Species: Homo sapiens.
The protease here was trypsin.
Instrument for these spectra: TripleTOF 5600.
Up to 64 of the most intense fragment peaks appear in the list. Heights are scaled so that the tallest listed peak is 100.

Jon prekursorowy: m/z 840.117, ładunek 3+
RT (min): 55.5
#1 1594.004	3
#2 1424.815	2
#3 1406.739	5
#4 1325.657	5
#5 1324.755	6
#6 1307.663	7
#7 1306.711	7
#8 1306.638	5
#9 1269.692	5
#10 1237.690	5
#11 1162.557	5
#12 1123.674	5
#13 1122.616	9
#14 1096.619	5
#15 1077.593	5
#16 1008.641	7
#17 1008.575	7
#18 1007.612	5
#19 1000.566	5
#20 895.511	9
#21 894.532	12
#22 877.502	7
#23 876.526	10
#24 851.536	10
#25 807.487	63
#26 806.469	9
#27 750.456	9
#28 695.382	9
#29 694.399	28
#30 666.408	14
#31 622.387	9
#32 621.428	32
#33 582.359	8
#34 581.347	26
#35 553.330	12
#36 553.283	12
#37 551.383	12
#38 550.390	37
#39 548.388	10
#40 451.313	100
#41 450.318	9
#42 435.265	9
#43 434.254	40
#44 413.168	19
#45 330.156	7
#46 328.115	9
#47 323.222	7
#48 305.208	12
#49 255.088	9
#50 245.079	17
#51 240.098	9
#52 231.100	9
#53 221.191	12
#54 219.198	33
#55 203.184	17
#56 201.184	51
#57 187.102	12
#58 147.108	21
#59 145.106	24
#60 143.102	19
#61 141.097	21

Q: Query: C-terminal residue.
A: Lysine, i.e. K.

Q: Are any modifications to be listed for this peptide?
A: Yes, the following: an iTRAQ 8-plex tag on the N-terminus and an iTRAQ 8-plex tag on K17.

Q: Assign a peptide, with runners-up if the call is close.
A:
1) [+304.2054]-EFLLSLDDSVDETEAVK[+304.2054] (confidence 99%)

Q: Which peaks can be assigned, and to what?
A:
- 305.208: tag ion
- 434.254: b1
- 451.313: y1
- 550.390: y2
- 553.330: a2
- 621.428: y3
- 666.408: a3
- 694.399: b3
- 750.456: y4
- 807.487: b4
- 876.526: b5-H2O
- 894.532: b5
- 1007.612: b6
- 1077.593: y7-H2O
- 1122.616: b7

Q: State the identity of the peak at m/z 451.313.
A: m/z: 451.313 | Ion: y1 | Description: the last residue (K), charge 1+

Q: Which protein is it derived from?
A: Serrate RNA effector molecule homolog (SRRT, Q9BXP5), residues 154 to 170.